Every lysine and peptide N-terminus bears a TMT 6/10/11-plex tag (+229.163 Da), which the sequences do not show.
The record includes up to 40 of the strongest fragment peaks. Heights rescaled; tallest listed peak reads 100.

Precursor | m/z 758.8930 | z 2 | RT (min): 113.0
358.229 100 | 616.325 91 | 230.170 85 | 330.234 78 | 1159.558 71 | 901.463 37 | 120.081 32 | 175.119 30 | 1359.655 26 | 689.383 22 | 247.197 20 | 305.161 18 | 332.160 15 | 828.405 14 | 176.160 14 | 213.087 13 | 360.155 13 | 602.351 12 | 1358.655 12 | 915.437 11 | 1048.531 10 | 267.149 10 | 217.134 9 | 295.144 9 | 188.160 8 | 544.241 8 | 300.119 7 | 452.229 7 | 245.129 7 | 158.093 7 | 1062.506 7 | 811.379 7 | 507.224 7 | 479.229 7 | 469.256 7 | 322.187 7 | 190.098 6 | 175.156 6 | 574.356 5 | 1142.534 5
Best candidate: QPFSPDFFFR (0.99)
Modified residues: only the fixed ones | Bond coverage: 8 of 9 | From protein: Persulfide dioxygenase ETHE1, mitochondrial (CG30022;CG30023, Q86PD3) | Organism: Drosophila melanogaster | Neutral mass: 1515.771 Da
Matched peaks:
mz,ion
120.081,F immonium
158.093,y1-NH3
175.119,y1
213.087,internal PD
217.134,internal PF-CO
230.170,intact tag
245.129,internal PF
267.149,internal FF-CO
295.144,internal FF
300.119,internal SPD
305.161,y2-NH3
322.187,y2
330.234,a1
332.160,internal PFS
358.229,b1
360.155,internal PDF
452.229,y3-NH3
469.256,y3
507.224,internal PDFF
544.241,internal PFSPD
574.356,a3
602.351,b3
616.325,y4
689.383,b4
811.379,y6-NH3
828.405,y6
901.463,b6
915.437,y7
1048.531,b7
1062.506,y8
1142.534,y9-NH3
1159.558,y9

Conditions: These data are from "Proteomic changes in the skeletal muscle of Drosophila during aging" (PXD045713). The sample is from Drosophila melanogaster. Conditions of this sample: run type: fraction series; strain: w1118; material: thorax (skeletal muscle), male; mixed conditions: age 1 week and 8 weeks; fraction: 9. The digest was prepared with trypsin. The spectra come from Orbitrap Fusion, and fragmentation was by HCD.